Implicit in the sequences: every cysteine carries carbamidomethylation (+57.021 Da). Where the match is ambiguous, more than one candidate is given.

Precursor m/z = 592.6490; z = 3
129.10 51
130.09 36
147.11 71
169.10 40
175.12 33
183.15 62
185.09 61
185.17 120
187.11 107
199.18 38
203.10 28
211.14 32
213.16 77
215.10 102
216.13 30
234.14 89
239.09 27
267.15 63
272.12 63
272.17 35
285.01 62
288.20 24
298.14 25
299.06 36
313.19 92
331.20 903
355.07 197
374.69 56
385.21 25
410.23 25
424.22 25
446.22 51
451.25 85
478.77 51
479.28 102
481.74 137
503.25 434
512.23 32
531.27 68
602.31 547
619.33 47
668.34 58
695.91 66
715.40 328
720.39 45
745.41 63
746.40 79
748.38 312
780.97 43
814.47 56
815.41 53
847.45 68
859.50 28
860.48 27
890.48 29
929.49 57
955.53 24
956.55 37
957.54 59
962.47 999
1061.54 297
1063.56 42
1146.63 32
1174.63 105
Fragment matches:
129.10: y1-H2O
130.09: y1-NH3
147.11: y1
169.10: PA internal
185.09: PS internal
185.17: VL-CO internal
213.16: VL internal
215.10: y4-NH3(2+)
216.13: y2-H2O
234.14: y2
267.15: a2
272.12: VGD internal
298.14: PAE internal
313.19: y3-H2O
331.20: y3
374.69: b6(2+)
385.21: LVGD internal
424.22: b7(2+)
446.22: y4
451.25: b3
481.74: b8(2+)
503.25: y5
512.23: PAEVD internal
531.27: b9(2+)
602.31: y6
619.33: b5
715.40: y7
720.39: a6
748.38: b6
814.47: y8
847.45: b7
929.49: y9
962.47: b8
1061.54: b9
1146.63: a10
1174.63: b10
Putative peptide: FFRPAEVDVLVGDPSK 0.99
Elemental formula: C82H126N20O24; Share of listed intensity explained: 79%; Cleavages seen: 12 of 15; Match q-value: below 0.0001; Protein match: GDP-mannose 4,6-dehydratase (gmd, Q0RP29); Species: Frankia alni

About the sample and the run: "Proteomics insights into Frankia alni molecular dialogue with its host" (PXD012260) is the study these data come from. Species sampled: Frankia alni ACN14a. For digestion, trypsin was used. Analysis was carried out on Q Exactive.